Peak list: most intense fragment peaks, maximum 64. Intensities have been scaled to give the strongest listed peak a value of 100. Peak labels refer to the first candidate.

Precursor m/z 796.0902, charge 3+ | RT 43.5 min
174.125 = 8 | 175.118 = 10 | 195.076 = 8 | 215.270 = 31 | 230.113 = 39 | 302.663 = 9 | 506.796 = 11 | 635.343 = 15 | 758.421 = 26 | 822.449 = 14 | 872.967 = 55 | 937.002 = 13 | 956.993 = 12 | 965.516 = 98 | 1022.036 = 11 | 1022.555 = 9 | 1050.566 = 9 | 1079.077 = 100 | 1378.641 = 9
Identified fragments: y1 at 175.118, y9++ at 506.796, y12++ at 635.343, y14++ at 758.421, y15++ at 822.449, y16++ at 872.967, y17++ at 937.002, y18++ at 965.516, y19++ at 1022.036, y20++ at 1050.566, y21++ at 1079.077, b2 at 230.113, y18-NH3++ at 956.993
First choice: TQGGLGQTQFVAADIARPETVAR (99%)
Modifications: none; Chemical formula: C102H168N32O34; Monoisotopic mass: 2385.2401 Da; Error: +3.6 ppm; Share of listed intensity explained: 85%; Bonds covered: 11 of 22; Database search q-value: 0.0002; Stretches of unproven order: T1-Q2, F10-V11, A12-D14, I15-A22

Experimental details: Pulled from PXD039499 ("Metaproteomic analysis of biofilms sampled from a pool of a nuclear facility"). Experimental condition: organism: biofilm bacterial community (Sphingomonas, Caulobacter, Acidovorax); material: biofilm scraped from pool wall; setting: storage pool for radioactive materials in a nuclear facility. Digestion of the proteins employed trypsin. Measurements were performed with Q Exactive HF as the instrument.